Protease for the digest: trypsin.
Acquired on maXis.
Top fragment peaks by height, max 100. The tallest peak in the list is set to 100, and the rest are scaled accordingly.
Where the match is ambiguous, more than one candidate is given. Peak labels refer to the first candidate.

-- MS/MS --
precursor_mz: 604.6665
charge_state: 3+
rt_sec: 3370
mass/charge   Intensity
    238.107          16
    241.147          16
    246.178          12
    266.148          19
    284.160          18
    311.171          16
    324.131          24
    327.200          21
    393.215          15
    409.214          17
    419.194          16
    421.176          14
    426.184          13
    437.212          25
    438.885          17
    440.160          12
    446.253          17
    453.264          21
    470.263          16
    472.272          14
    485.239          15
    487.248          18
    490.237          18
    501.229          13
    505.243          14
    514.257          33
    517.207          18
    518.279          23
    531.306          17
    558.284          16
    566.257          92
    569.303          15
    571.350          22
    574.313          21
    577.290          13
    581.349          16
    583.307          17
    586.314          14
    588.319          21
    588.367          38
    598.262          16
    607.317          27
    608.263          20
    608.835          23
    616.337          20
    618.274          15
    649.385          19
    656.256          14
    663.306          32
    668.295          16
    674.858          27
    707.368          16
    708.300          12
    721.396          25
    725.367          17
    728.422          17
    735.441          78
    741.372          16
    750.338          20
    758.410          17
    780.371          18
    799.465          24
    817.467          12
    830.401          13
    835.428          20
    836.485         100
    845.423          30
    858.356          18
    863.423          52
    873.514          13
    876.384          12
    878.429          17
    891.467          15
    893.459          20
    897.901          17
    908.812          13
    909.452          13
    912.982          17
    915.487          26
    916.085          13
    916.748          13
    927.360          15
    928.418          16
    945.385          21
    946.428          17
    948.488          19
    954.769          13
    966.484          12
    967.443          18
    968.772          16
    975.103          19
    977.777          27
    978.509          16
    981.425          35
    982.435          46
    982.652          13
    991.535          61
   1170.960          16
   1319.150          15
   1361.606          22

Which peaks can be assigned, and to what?
588.37 [y5], 735.44 [y6 +F], 836.49 [y7 +T], 324.13 [b3 +ADH], 437.21 [b4 +I], 566.26 [b5 +E], 663.31 [b6 +P], 750.34 [b7 +S], 863.42 [b8 +L], 571.35 [y5-NH3], 845.42 [b8-H2O], 835.43 [a8]

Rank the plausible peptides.
ADHIEPSLITFNTLLK
Confidence: 99%
Lower-ranked matches: none in contention

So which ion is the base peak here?
m/z 836.485 corresponds to y7, i.e. the last 7 residues (TFNTLLK), charge 1+.

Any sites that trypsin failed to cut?
It has none.

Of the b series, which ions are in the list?
b3, b4, b5, b6, b7 and b8.